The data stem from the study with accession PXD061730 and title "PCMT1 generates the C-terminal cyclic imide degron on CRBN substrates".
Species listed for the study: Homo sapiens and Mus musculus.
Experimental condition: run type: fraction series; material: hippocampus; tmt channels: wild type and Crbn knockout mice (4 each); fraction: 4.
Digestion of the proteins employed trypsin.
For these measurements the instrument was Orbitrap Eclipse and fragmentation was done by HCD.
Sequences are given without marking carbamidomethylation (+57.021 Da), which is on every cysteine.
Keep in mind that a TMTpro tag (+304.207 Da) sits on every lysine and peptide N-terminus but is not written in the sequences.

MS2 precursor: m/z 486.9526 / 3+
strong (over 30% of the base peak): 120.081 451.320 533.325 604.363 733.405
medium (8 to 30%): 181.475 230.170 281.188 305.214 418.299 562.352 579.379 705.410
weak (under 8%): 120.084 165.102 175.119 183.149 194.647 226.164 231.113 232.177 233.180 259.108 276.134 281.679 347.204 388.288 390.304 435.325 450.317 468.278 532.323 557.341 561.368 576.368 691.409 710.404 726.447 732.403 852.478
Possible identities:
1. IDAEFQK (favoured)
2. LDAEFQK (outside chance)
The I/L forms fit the peaks equally well.
Measured neutral mass: 1457.836 Da
Peak labels, taking the likeliest candidate: 451.320 is y(1); 226.164 is y(1)^2; 579.379 is y(2); 726.447 is y(3); 418.299 is b(1); 533.325 is b(2); 604.363 is b(3); 733.405 is b(4); 561.368 is y(2)-H2O; 562.352 is y(2)-NH3; 281.679 is y(2)-NH3^2; 390.304 is a(1); 576.368 is a(3); 705.410 is a(4); 276.134 is int FQ; 120.081 is immonium F; 305.214 is intact tag